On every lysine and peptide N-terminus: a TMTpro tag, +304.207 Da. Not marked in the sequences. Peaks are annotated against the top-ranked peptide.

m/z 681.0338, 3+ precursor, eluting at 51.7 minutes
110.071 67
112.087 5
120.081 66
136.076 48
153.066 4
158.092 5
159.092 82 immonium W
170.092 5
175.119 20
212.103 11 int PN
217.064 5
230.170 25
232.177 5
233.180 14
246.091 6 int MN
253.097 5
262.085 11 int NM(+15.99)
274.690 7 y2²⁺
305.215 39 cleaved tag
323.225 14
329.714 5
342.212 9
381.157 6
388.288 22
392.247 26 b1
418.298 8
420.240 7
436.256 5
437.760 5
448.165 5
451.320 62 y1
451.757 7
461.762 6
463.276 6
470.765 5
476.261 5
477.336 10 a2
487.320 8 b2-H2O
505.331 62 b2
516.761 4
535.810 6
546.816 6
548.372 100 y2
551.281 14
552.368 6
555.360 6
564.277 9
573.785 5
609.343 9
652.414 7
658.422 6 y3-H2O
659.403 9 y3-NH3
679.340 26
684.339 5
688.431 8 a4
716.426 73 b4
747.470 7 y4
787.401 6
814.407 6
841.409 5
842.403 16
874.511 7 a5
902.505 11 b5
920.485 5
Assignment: SLPNWMNM(+15.99)AQPK
Reliability: weak
Not ruled out: SLPNWM(+15.99)NMAQPK (weak)
The site of the modification is ambiguous.
Protein: Exocyst complex component 4 (EXOC4, Q96A65) | Position in protein: 651-662 | Species: Homo sapiens | Observed mass: 2040.080 Da

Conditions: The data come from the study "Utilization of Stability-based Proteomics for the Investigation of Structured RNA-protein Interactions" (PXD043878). The sample is from Homo sapiens. Peptides were produced with trypsin as the protease. Mass spectrometer Orbitrap Exploris 480, fragmentation HCD.